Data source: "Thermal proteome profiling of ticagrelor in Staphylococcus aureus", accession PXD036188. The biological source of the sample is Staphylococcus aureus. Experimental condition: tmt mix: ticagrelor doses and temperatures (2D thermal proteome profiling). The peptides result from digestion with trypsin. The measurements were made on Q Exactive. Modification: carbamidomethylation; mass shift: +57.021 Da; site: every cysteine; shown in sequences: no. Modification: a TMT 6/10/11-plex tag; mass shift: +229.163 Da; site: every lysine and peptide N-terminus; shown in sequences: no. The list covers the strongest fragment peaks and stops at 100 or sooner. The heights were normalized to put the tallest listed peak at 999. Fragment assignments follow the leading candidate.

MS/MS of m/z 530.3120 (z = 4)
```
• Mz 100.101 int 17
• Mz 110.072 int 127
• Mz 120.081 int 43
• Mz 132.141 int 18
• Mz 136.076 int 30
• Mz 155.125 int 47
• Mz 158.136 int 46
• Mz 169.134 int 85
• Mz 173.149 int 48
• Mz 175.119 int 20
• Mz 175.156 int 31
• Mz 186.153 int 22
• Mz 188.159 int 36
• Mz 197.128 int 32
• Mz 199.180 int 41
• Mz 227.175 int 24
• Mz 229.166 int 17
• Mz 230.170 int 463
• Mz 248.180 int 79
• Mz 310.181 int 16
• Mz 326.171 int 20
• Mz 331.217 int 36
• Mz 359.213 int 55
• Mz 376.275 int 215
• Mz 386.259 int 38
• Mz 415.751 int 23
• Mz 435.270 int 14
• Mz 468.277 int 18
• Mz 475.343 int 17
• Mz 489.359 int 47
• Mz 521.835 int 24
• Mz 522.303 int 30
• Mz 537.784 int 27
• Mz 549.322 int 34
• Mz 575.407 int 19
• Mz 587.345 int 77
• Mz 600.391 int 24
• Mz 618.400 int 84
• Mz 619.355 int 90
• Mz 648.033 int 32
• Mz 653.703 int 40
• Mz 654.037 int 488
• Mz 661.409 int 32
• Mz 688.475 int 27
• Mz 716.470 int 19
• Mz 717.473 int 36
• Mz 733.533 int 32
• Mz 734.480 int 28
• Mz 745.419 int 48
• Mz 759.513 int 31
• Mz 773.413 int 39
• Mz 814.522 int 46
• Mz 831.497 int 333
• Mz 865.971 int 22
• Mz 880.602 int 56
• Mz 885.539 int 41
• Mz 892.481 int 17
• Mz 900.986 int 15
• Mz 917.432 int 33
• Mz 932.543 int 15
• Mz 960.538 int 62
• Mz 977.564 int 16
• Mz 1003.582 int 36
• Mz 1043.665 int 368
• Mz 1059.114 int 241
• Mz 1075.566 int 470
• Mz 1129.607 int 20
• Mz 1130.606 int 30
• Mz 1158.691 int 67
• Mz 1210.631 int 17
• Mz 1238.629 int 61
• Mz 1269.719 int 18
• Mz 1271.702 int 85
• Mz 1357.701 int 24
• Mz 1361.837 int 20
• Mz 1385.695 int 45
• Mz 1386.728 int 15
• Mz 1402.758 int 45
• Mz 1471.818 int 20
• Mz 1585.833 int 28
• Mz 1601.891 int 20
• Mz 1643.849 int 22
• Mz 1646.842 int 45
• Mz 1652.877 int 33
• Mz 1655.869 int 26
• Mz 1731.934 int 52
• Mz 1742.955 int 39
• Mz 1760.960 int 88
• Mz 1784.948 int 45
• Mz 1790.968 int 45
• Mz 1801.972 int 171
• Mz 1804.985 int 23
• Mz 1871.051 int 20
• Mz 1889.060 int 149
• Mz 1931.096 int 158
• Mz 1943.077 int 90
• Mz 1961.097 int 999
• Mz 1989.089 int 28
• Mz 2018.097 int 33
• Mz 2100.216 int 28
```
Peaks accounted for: F immonium (120.081), Y immonium (136.076), tag ion (230.170), a1 (331.217), b1 (359.213), y1 (376.275), y8+++ (587.345), a2 (688.475), b2 (716.470), y2 (733.533), b3 (831.497), y3 (880.602), a4 (932.543), b4 (960.538), y4 (1043.665), b5 (1075.566), y5 (1158.691), a6 (1210.631), b6 (1238.629), y6-H2O (1269.719), a7 (1357.701), b7 (1385.695), y7 (1402.758), b8 (1742.955)
Putative peptide: EKDEDYFKK (confidence 0.99)
Mods: only the fixed ones
Calculated monoisotopic mass: 2117.2180 Da
Error: +0.4 ppm
Explained intensity: 36%
Backbone bonds with an ion: 8 of 8
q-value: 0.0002
Species: Staphylococcus aureus
Measured neutral mass: 2117.219 Da